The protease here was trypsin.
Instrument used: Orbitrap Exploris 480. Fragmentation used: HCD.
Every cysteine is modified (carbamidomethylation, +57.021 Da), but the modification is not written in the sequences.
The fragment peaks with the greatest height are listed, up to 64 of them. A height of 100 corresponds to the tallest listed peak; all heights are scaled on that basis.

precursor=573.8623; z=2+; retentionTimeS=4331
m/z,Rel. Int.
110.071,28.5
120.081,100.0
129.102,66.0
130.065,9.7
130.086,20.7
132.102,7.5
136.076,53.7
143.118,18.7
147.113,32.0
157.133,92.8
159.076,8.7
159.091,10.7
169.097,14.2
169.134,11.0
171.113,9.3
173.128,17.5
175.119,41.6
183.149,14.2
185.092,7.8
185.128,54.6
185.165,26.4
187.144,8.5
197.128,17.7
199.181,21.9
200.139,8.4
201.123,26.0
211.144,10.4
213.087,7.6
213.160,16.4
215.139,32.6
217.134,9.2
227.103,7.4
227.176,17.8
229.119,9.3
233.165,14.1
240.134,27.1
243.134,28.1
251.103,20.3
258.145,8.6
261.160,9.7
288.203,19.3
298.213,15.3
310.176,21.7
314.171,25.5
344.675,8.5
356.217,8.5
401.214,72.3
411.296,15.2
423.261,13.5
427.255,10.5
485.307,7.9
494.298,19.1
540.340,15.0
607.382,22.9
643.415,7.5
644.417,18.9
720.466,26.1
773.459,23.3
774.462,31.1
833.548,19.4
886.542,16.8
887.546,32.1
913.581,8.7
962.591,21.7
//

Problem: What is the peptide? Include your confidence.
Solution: {"ALEIILAIYK": "99%"}

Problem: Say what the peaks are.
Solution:
  129.102 y1-H2O
  130.086 y1-NH3
  136.076 Y immonium
  147.113 y1
  157.133 a2
  185.128 b2
  298.213 internal ILA
  310.176 y2
  314.171 b3
  356.217 internal LEI
  411.296 internal IILA
  423.261 y3
  427.255 b4
  494.298 y4
  540.340 b5
  607.382 y5
  720.466 y6
  833.548 y7
  962.591 y8

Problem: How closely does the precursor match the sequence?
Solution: The theoretical m/z is 573.8603, which gives an error of +3.5 ppm.

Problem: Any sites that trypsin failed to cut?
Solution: Count: 0.

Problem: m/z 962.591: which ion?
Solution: You are looking at y8 at m/z 962.591, which corresponds to the last 8 residues (EIILAIYK), charge 1+.